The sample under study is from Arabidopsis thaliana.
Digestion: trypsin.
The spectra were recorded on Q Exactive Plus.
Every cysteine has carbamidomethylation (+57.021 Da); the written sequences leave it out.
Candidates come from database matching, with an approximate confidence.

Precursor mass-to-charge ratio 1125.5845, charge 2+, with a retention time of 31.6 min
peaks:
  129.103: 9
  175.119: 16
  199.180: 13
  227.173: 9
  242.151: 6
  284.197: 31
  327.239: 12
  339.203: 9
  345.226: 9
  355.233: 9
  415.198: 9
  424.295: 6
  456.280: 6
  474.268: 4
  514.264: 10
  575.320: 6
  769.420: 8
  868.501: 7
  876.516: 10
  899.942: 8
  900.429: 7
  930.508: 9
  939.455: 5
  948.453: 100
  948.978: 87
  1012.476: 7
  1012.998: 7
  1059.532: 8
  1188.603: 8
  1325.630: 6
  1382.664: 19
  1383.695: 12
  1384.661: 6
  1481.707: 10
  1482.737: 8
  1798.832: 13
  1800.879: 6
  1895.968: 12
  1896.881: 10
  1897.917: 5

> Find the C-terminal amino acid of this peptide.
It is arginine (R).

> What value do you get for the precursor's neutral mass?
By the relation M = (m/z − 1.00728) × 2, M is 2249.154 Da.

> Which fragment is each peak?
y1 (175.119), a2 (199.180), b2 (227.173), internal QL (242.151), b3 (284.197), a4 (327.239), internal IGAP (339.203), y3 (345.226), b4 (355.233), internal PPGY (415.198), y4 (474.268), internal PPGYV (514.264), y5 (575.320), b8 (769.420), b9 (868.501), y17(2+) (899.942), y9 (930.508), y18-18(2+) (939.455), y18(2+) (948.453), y20(2+) (1012.476), y10 (1059.532), y11 (1188.603), y12 (1325.630), y13 (1382.664), y14 (1481.707)

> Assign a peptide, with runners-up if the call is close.
LIGAPPGYVGHEEGGQLTEAVR
Certainty: secure
Not ruled out: none in contention

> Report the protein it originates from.
Chaperone protein ClpB1 (CLPB1, P42730), residues 647 to 668; it is shared, with other genes numbering 1.

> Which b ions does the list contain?
b2, b3, b4, b8 and b9.